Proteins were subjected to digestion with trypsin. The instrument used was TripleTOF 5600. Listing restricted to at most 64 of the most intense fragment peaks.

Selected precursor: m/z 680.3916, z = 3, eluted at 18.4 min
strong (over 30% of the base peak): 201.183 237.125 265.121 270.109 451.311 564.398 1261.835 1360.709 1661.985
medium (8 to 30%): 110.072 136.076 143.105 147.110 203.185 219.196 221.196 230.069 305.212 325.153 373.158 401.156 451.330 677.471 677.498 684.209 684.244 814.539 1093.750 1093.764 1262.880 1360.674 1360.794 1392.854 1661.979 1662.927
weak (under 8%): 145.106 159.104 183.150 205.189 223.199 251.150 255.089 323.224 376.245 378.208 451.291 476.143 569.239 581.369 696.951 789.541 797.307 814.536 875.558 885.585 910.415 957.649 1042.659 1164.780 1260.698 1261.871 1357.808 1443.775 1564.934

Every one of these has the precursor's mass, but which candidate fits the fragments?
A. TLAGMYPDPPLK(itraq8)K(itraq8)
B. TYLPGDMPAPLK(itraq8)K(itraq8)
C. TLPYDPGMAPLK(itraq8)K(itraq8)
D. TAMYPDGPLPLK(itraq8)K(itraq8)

The peptide is TYLPGDMPAPLK(itraq8)K(itraq8) (B).

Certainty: confident, 99%
Matched peaks: 451.311 = y1, 1093.750 = y4, 1164.780 = y5, 1261.835 = y6, 696.951 = y7²⁺, 1564.934 = y9, 1661.985 = y10, 265.121 = b2, 378.208 = b3, 237.125 = a2, 270.109 = int. PGD, 569.239 = int. PGDMPA, 136.076 = imm Y, 305.212 = tag ion